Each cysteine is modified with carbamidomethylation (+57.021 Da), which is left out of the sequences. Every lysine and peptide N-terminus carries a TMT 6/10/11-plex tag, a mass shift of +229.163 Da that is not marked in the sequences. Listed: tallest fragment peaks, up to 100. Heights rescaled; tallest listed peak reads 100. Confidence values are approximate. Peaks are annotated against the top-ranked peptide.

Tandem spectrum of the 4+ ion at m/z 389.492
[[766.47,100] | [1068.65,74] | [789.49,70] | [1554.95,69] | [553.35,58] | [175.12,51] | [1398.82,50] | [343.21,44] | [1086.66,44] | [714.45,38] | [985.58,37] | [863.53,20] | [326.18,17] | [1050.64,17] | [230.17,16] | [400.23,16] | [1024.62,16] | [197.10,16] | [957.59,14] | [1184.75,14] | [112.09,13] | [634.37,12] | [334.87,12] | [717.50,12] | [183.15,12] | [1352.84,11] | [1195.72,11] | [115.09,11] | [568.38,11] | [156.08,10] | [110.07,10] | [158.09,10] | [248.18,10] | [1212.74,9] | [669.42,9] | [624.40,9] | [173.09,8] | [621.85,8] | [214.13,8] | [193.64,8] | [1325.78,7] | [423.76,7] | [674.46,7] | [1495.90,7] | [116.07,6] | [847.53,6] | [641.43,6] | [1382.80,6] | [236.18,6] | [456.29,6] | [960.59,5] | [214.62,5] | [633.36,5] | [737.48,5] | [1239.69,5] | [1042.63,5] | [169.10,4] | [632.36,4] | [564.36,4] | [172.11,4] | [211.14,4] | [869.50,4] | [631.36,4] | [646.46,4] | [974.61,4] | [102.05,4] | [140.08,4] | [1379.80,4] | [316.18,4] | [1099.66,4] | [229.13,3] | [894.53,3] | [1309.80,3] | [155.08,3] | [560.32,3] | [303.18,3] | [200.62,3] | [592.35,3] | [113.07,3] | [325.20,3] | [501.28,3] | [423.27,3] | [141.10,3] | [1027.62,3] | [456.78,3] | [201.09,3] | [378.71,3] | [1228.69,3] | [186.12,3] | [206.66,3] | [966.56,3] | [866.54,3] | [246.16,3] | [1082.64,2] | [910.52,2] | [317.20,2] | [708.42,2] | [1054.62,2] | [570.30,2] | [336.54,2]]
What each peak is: {"imm(R-NH3)": 112.09, "y1-NH3+": 158.09, "y3++": 172.11, "y1+": 175.12, "y2-NH3+": 229.13, "cleaved tag": 230.17, "y2+": 246.16, "b1+": 317.20, "y3-NH3+": 326.18, "b5+++": 334.87, "y3+": 343.21, "b4++": 423.76, "y4+": 456.29, "y5+": 553.35, "a2+": 646.46, "b2+": 674.46, "y7+": 766.47, "b3+": 789.49, "b5-NH3+": 985.58, "b6-NH3+": 1082.64, "b6+": 1099.66, "a7+": 1184.75, "b7-NH3+": 1195.72, "b7+": 1212.74, "b8+": 1309.80, "precursor+": 1554.95}
Best hit: SKDGRPLPAR
Chance of being right: 99%
Formula: C62[13C]8H121N19[15N]2O18
Calculated mass: 1553.9408 Da
Intensity explained: 47%
Order not shown by the fragments: none

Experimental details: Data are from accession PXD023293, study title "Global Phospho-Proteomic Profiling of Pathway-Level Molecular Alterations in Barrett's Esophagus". The biological material was derived from Homo sapiens. Recorded for this sample: material: esophageal biopsy; multiplexed: Barrett's esophagus, paired adjacent normal and non-Barrett's control biopsies. Enzymatic digestion was performed using trypsin. Spectra were acquired on Q Exactive HF-X. The software merged each recognised isotope cluster into one peak at charge 1.